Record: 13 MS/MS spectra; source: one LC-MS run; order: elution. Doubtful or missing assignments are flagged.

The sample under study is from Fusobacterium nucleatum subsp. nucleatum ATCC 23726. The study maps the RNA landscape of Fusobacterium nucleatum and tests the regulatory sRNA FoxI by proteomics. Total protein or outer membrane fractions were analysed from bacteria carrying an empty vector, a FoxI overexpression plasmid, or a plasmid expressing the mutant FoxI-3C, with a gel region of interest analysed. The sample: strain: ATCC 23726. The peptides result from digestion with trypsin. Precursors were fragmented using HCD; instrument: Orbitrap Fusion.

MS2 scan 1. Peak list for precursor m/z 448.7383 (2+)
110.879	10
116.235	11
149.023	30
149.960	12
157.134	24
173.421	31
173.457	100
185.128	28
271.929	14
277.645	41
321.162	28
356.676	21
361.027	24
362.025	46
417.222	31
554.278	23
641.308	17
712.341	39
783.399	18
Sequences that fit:
  LAASHQNR 0.99
Fragment annotation: [(157.134, "a2"), (185.128, "b2"), (277.645, "y4^2+"), (321.162, "y5^2+"), (356.676, "y6^2+"), (417.222, "y3"), (554.278, "y4"), (641.308, "y5"), (712.341, "y6"), (783.399, "y7")]

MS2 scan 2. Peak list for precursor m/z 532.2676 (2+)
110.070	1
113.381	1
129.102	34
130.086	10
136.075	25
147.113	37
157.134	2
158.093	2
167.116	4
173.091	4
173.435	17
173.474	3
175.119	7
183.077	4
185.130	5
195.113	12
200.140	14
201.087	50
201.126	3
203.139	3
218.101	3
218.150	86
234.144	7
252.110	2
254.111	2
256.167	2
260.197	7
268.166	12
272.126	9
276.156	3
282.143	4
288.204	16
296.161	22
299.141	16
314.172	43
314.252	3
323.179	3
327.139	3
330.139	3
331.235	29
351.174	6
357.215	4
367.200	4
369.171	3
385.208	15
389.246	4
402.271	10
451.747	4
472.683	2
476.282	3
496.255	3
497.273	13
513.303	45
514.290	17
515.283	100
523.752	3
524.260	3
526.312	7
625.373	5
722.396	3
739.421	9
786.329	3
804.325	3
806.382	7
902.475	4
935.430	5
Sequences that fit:
  KESQDSEIK 0.90
Fragment annotation: [(129.102, "y1-18"), (130.086, "y1-17"), (147.113, "y1"), (260.197, "y2"), (351.174, "y6-18^2+"), (389.246, "y3"), (523.752, "prec-17^2+"), (786.329, "b7-18"), (804.325, "b7"), (806.382, "y7"), (935.430, "y8")]

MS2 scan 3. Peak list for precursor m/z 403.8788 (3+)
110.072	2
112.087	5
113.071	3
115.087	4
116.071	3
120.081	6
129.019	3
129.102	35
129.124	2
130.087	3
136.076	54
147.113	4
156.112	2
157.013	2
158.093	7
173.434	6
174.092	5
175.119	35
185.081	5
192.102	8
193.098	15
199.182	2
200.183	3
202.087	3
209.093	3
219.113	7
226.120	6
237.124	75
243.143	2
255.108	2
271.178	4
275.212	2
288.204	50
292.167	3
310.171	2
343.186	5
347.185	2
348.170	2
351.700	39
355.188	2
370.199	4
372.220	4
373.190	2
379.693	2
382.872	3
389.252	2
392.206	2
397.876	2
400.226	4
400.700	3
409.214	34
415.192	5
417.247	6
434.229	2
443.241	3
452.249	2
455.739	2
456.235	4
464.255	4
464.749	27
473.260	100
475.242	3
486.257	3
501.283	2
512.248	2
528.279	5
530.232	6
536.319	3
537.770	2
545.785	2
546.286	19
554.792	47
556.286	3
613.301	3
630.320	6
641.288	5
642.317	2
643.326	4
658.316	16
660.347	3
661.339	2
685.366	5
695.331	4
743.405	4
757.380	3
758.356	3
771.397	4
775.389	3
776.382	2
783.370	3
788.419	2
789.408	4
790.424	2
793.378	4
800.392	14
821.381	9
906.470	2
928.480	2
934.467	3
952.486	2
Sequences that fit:
  TYKDREELR 0.99
Fragment annotation: [(112.087, "Imm-R-17"), (136.076, "Imm-Y"), (158.093, "y1-17"), (175.119, "y1"), (237.124, "a2"), (271.178, "y2-17"), (288.204, "y2"), (292.167, "YK internal"), (343.186, "y5-17^2+"), (351.700, "y5^2+"), (370.199, "y8^3+"), (397.876, "prec-18^3+"), (400.700, "y6-17^2+"), (409.214, "y6^2+"), (415.192, "REE internal"), (417.247, "y3"), (464.255, "y7-18^2+"), (464.749, "y7-17^2+"), (473.260, "y7^2+"), (528.279, "y4-18"), (545.785, "y8-18^2+"), (546.286, "y4"), (554.792, "y8^2+"), (685.366, "y5-17"), (793.378, "b6"), (800.392, "y6-17"), (928.480, "y7-17")]

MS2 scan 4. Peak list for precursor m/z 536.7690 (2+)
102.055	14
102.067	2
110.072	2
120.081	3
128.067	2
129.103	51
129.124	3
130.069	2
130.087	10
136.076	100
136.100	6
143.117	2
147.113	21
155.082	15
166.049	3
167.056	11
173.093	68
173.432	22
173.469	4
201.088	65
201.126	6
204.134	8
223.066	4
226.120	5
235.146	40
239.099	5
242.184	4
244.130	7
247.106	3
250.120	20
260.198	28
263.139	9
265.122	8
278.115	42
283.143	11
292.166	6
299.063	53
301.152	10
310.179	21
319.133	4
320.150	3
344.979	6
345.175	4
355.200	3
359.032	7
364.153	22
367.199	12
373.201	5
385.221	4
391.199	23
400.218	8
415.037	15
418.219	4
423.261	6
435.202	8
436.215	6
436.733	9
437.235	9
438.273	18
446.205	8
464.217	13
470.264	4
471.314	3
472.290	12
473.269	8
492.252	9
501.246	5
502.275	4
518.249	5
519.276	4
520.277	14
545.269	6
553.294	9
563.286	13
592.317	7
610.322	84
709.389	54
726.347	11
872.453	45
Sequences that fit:
  AEYVGDKYK 0.99
Fragment annotation: [(102.055, "Imm-E"), (129.103, "y1-18"), (130.087, "y1-17"), (136.076, "Imm-Y"), (147.113, "y1"), (173.093, "a2"), (201.088, "b2"), (235.146, "YV-28 internal"), (244.130, "DK internal"), (263.139, "YV internal"), (292.166, "y2-18"), (301.152, "GDK internal"), (310.179, "y2"), (355.200, "y6^2+"), (364.153, "b3"), (400.218, "VGDK internal"), (436.733, "y7^2+"), (437.235, "y7^2+ isotope"), (438.273, "y3"), (464.217, "GDKY internal"), (492.252, "y8-18^2+"), (501.246, "y8^2+"), (553.294, "y4"), (592.317, "y5-18"), (610.322, "y5"), (709.389, "y6"), (872.453, "y7")]

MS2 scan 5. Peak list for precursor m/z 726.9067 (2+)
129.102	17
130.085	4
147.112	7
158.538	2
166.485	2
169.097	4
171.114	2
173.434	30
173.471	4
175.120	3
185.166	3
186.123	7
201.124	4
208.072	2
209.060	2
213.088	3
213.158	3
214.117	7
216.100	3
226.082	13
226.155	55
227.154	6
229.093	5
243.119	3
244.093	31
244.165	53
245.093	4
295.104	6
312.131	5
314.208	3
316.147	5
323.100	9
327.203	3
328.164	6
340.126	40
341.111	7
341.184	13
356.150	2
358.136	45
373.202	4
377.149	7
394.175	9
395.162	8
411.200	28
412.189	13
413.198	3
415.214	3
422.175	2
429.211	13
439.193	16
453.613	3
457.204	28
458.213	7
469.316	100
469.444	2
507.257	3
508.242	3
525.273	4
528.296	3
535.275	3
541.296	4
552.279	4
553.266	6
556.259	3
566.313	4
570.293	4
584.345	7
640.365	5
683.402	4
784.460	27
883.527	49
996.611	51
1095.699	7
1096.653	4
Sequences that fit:
  ENNVIVTVDPKPK 0.99
Fragment annotation: [(129.102, "y1-18"), (130.085, "y1-17"), (147.112, "y1"), (185.166, "VI-28 internal"), (186.123, "NV-28 internal"), (201.124, "VT internal"), (213.088, "DP internal"), (213.158, "VI internal"), (214.117, "NV internal"), (216.100, "a2"), (226.082, "b2-18"), (226.155, "y2-18"), (229.093, "NN internal"), (244.093, "b2"), (244.165, "y2"), (314.208, "IVT internal"), (327.203, "NVI internal"), (328.164, "NNV internal"), (340.126, "b3-18"), (341.111, "b3-17"), (341.184, "DPK internal"), (358.136, "b3"), (429.211, "a4"), (439.193, "b4-18"), (457.204, "b4"), (469.316, "y4"), (552.279, "b5-18"), (553.266, "b5-17"), (570.293, "b5"), (584.345, "y5"), (683.402, "y6"), (784.460, "y7"), (883.527, "y8"), (996.611, "y9")]

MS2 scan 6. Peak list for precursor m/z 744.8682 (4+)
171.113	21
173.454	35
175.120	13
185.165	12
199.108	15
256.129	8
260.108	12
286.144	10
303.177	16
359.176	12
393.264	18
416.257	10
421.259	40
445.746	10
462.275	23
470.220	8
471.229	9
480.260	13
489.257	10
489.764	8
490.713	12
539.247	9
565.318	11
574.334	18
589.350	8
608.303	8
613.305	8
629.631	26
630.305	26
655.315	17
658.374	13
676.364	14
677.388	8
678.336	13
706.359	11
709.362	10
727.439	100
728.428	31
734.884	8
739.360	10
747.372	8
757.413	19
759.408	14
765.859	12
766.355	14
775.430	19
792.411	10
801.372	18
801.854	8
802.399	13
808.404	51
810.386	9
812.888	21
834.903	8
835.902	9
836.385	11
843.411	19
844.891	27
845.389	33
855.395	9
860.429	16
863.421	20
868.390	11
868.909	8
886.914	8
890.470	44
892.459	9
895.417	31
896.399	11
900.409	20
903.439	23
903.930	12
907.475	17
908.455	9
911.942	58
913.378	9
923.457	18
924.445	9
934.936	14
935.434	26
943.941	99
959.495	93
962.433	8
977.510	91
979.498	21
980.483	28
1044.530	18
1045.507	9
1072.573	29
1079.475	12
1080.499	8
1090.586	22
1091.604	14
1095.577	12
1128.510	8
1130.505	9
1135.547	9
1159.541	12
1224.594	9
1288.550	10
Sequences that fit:
  VLAHPASVDSIPTSANQEDHVSM[Oxidation]GTIGAR 0.99
Fragment annotation: [(171.113, "IG internal"), (175.120, "y1"), (185.165, "a2"), (199.108, "PT internal"), (256.129, "PAS internal"), (303.177, "y3"), (393.264, "a4"), (416.257, "y4"), (421.259, "b4"), (445.746, "b9^2+"), (480.260, "b10-18^2+"), (489.257, "b10^2+"), (574.334, "y6"), (589.350, "b6"), (629.631, "y18^3+"), (658.374, "b7-18"), (765.859, "y14^2+"), (766.355, "y14^2+ isotope"), (801.372, "y15^2+"), (808.404, "y8"), (812.888, "y16-64^2+"), (836.385, "y16-17^2+"), (844.891, "y16^2+"), (845.389, "y16^2+ isotope"), (863.421, "y17-64^2+"), (886.914, "y17-17^2+"), (890.470, "b9"), (895.417, "y17^2+"), (907.475, "y9"), (911.942, "y18-64^2+"), (934.936, "y18-18^2+"), (935.434, "y18-17^2+"), (943.941, "y18^2+"), (959.495, "b10-18"), (977.510, "b10"), (1044.530, "y10"), (1072.573, "b11-18"), (1090.586, "b11"), (1159.541, "y11")]

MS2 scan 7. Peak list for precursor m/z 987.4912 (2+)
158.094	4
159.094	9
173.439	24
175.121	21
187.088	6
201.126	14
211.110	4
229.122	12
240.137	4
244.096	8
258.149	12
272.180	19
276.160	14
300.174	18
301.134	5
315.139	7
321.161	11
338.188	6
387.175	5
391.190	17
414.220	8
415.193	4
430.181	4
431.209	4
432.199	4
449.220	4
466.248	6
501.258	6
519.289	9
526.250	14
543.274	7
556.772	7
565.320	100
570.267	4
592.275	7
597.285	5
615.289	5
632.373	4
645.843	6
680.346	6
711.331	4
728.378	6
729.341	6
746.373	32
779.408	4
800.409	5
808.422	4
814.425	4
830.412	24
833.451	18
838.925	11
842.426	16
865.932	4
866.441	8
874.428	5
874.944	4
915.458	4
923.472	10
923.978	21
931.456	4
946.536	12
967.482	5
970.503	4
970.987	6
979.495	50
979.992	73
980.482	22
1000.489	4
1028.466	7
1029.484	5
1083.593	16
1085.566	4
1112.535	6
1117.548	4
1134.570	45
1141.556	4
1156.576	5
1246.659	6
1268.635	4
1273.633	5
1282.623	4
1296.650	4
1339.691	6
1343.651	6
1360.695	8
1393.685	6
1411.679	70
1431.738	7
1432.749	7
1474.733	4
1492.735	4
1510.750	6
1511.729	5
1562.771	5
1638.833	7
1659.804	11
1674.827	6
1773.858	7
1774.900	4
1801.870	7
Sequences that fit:
  LWNEANYHLSNLKDEK 0.99
Fragment annotation: [(159.094, "Imm-W"), (258.149, "y2-18"), (272.180, "a2"), (276.160, "y2"), (300.174, "b2"), (391.190, "y3"), (414.220, "b3"), (519.289, "y4"), (632.373, "y5"), (833.451, "y7"), (946.536, "y8"), (1028.466, "b8"), (1083.593, "y9"), (1141.556, "b9"), (1246.659, "y10"), (1360.695, "y11"), (1431.738, "y12"), (1432.749, "y12 isotope"), (1674.827, "y14")]

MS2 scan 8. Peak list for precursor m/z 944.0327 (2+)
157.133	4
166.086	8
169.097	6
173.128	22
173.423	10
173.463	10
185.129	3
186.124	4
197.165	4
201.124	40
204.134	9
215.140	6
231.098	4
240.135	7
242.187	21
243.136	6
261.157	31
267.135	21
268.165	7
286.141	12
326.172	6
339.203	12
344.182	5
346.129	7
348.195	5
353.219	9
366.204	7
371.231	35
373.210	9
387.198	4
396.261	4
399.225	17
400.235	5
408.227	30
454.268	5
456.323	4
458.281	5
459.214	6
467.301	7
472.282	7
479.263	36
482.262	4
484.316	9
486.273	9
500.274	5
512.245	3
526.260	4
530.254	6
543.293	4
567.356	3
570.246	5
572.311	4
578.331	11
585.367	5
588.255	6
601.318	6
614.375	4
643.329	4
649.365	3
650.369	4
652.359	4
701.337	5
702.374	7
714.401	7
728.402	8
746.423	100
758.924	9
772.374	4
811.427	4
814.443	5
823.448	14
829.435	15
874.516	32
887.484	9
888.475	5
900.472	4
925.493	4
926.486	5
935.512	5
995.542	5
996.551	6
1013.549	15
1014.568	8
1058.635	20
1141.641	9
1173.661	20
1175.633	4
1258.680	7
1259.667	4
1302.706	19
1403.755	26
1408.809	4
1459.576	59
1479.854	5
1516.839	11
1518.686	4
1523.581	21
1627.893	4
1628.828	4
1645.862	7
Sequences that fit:
  LKELTEDLAKPAVAFGGK 0.50
  LKELTEDIAKPAVAFGGK 0.50
Fragment annotation, assuming the first: [(157.133, "LA-28 internal"), (169.097, "PA internal"), (185.129, "LA internal"), (186.124, "y2-18"), (204.134, "y2"), (215.140, "LT internal"), (231.098, "TE internal"), (242.187, "b2"), (243.136, "EL internal"), (261.157, "y3"), (268.165, "PAV internal"), (326.172, "ELT-18 internal"), (339.203, "PAVA internal"), (344.182, "ELT internal"), (353.219, "b3-18"), (371.231, "b3"), (396.261, "KPAV internal"), (408.227, "y4"), (479.263, "y5"), (484.316, "b4"), (486.273, "PAVAF internal"), (543.293, "PAVAFG internal"), (567.356, "b5-18"), (578.331, "y6"), (585.367, "b5"), (649.365, "y7"), (702.374, "y14^2+"), (714.401, "b6"), (746.423, "y8"), (758.924, "y15^2+"), (811.427, "b7-18"), (814.443, "y16-18^2+"), (823.448, "y16^2+"), (829.435, "b7"), (874.516, "y9"), (887.484, "y17^2+"), (925.493, "b8-17"), (935.512, "prec-17^2+"), (995.542, "b9-18"), (996.551, "b9-18 isotope"), (1013.549, "b9"), (1058.635, "y11"), (1141.641, "b10"), (1173.661, "y12"), (1302.706, "y13"), (1403.755, "y14"), (1408.809, "b13"), (1479.854, "b14"), (1516.839, "y15"), (1627.893, "y16-18"), (1628.828, "y16-17"), (1645.862, "y16")]

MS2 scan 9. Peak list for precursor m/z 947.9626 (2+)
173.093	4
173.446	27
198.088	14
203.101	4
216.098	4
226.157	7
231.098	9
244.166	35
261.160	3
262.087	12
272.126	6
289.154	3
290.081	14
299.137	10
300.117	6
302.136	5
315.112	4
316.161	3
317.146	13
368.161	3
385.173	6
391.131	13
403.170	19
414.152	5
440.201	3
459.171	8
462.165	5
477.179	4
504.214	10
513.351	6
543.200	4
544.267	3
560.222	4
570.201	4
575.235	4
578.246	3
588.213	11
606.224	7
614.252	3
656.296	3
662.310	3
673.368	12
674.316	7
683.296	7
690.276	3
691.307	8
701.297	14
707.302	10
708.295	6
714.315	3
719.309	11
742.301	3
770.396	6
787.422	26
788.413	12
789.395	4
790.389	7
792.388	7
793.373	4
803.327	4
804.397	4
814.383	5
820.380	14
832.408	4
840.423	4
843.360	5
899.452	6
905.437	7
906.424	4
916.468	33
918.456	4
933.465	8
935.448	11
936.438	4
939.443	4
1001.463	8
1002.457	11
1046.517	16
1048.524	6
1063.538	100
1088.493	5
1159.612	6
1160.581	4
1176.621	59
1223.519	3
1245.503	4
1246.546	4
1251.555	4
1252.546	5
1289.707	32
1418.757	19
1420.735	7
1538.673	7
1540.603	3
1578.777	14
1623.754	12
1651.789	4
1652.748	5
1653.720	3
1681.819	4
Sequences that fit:
  GSATC[Carbamidomethyl]ELIFENC[Carbamidomethyl]RIPK 0.99
Fragment annotation: [(173.093, "AT internal"), (198.088, "b3-18"), (216.098, "b3"), (226.157, "y2-18"), (244.166, "y2"), (261.160, "IF internal"), (262.087, "TC[Carbamidomethyl] internal"), (289.154, "a4"), (290.081, "C[Carbamidomethyl]E internal"), (299.137, "b4-18"), (317.146, "b4"), (391.131, "TC[Carbamidomethyl]E internal"), (459.171, "b5-18"), (462.165, "ATC[Carbamidomethyl]E internal"), (477.179, "b5"), (504.214, "TC[Carbamidomethyl]EL internal"), (513.351, "y4"), (544.267, "NC[Carbamidomethyl]RI internal"), (560.222, "ENC[Carbamidomethyl]R internal"), (588.213, "b6-18"), (606.224, "b6"), (691.307, "a7"), (701.297, "b7-18"), (719.309, "b7"), (770.396, "y6-17"), (787.422, "y6"), (814.383, "b8-18"), (840.423, "y13^2+"), (899.452, "y7-17"), (916.468, "y7"), (939.443, "prec-17^2+"), (1046.517, "y8-17"), (1063.538, "y8"), (1159.612, "y9-17"), (1176.621, "y9"), (1289.707, "y10"), (1418.757, "y11"), (1538.673, "b13"), (1578.777, "y12")]

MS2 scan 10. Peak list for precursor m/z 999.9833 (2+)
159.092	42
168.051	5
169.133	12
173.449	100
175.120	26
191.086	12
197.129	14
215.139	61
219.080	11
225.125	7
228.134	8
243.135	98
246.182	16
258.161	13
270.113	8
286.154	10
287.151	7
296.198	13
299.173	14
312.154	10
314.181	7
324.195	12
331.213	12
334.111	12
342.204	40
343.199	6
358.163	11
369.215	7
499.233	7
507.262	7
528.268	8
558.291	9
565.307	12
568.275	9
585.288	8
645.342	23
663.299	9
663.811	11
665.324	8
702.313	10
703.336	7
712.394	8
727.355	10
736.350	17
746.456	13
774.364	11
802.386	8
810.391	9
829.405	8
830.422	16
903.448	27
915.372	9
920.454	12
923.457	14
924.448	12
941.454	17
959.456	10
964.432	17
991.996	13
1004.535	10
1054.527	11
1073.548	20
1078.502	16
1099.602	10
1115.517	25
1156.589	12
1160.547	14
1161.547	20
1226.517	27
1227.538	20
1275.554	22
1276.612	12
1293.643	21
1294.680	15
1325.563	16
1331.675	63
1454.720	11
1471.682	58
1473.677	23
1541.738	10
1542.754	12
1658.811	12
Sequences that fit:
  EIVWPVDSDQGQHFDVK 0.99
Fragment annotation: [(159.092, "Imm-W"), (215.139, "a2"), (225.125, "b2-18"), (243.135, "b2"), (246.182, "y2"), (324.195, "b3-18"), (342.204, "b3"), (343.199, "y3-18"), (499.233, "HFDV internal"), (645.342, "y5"), (727.355, "y13-18^2+"), (736.350, "y13^2+"), (830.422, "y7"), (941.454, "y8-17"), (1160.547, "y10"), (1161.547, "y10 isotope"), (1275.554, "y11"), (1471.682, "y13"), (1473.677, "b13-18")]

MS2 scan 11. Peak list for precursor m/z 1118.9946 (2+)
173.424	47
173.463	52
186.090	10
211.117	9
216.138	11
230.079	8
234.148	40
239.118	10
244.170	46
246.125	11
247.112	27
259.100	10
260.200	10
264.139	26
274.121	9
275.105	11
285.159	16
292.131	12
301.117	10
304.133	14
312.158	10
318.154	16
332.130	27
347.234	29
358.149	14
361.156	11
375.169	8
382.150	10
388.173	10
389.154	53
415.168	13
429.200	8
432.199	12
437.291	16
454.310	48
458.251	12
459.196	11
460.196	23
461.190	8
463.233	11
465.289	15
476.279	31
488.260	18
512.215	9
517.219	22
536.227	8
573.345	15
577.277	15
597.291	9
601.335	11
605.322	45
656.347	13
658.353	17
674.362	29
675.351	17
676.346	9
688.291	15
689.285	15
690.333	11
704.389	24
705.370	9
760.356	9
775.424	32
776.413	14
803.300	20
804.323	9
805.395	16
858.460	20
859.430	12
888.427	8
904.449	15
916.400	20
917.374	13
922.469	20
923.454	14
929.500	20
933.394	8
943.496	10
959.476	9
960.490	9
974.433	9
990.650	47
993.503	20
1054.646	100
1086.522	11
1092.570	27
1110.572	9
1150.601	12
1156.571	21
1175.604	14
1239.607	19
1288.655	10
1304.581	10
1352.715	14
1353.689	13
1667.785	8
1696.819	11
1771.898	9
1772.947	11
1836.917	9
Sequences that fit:
  EYGGAGGDNLM[Oxidation]YAM[Oxidation]AVEELSK 0.90
Fragment annotation: [(186.090, "GGA internal"), (216.138, "y2-18"), (230.079, "GGD internal"), (234.148, "y2"), (275.105, "b2-18"), (301.117, "AGGD internal"), (318.154, "M[Oxidation]AV internal"), (332.130, "b3-18"), (347.234, "y3"), (382.150, "M[Oxidation]YA internal"), (389.154, "b4-18"), (476.279, "y4"), (605.322, "y5"), (704.389, "y6"), (775.424, "y7"), (803.300, "b9-18"), (904.449, "y8-18"), (916.400, "b10-18"), (917.374, "b10-17"), (922.469, "y8"), (929.500, "y9-64"), (993.503, "y9"), (1092.570, "y10-64"), (1156.571, "y10"), (1239.607, "y11-64")]

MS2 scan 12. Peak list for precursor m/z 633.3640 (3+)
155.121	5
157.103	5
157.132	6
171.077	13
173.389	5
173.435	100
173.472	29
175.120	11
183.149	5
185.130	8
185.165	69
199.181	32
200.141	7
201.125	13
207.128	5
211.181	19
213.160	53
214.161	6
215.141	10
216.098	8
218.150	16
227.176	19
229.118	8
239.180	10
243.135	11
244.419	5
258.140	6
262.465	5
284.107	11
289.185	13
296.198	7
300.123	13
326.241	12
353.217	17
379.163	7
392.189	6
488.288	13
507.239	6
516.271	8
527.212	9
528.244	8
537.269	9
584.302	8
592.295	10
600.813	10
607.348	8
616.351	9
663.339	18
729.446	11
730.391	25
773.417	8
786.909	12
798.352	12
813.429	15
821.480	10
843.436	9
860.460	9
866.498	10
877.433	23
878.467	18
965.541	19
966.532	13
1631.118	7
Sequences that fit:
  LVLLTGTGYNHIDLVAAK 0.90
Fragment annotation: [(185.165, "a2"), (201.125, "y2-17"), (213.160, "b2"), (214.161, "b2 isotope"), (216.098, "GTG internal"), (218.150, "y2"), (289.185, "y3"), (326.241, "b3"), (592.295, "y11-17^2+"), (600.813, "y11^2+"), (616.351, "y6"), (729.446, "y7"), (730.391, "y14^2+"), (786.909, "y15^2+"), (866.498, "y8")]

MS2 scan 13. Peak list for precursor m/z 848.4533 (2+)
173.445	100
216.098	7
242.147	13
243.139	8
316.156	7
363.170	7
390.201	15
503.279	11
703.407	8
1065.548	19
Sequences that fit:
  GAIEFLSQFSILNEK 0.90
Fragment annotation: [(242.147, "b3"), (390.201, "y3"), (503.279, "y4"), (703.407, "y6"), (1065.548, "y9")]